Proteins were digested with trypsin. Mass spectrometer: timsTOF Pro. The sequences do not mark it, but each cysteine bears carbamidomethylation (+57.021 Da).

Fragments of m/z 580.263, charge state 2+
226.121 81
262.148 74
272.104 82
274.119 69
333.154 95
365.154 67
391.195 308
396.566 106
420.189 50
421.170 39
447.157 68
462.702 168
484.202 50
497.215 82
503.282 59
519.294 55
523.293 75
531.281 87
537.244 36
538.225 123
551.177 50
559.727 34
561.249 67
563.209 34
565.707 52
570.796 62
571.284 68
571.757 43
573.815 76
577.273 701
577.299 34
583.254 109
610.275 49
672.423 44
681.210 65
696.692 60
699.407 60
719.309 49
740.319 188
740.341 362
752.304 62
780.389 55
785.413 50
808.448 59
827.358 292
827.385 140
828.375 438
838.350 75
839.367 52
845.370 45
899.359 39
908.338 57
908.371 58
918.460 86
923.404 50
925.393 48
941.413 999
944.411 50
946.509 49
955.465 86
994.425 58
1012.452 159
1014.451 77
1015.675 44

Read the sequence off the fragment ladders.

The precursor's neutral mass is 1158.511 Da, given m/z 580.263 and charge 2+.

From the C-terminus, the y series, with water plus one proton (19.018) as its origin:
y2 262.148: +243.130 = a gap, perhaps D + K, or R + S
y3 391.195: +129.047 = E
y4 577.273: +186.078 = W
y5 740.341: +163.068 = Y
y7 941.413: +201.072 = a gap, perhaps N + S
y8 1012.452: +71.039 = A
From the final y ion to the full peptide (MH+): 147.07 = F

b series, read from the N-terminus, starting from a proton (1.007):
b 333.154: +332.147 = an unread stretch
b 420.189: +87.035 = S
b 583.254: +163.065 = Y

Across the two ladders, b 333.154 to the complement of y 941.413: 114.04 = N

So far the sequence reads FANSYWE[gap 243.130], with masses in place of the unread parts.

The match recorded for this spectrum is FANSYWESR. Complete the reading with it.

SR accounts for the 243.130 gap (calc. 243.133).
The peptide's calculated mass is 1158.509 Da.

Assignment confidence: good
Labelled peaks: 941.41: y_7, 577.27: y_4, 740.34: y_5, 391.20: y_3, 462.70: y_7-NH3²⁺, 1012.45: y_8, 583.25: b_5, 333.15: b_3, 262.15: y_2, 752.30: b_6-NH3, 420.19: b_4, 923.40: y_7-H2O, 571.76: precursor-NH3²⁺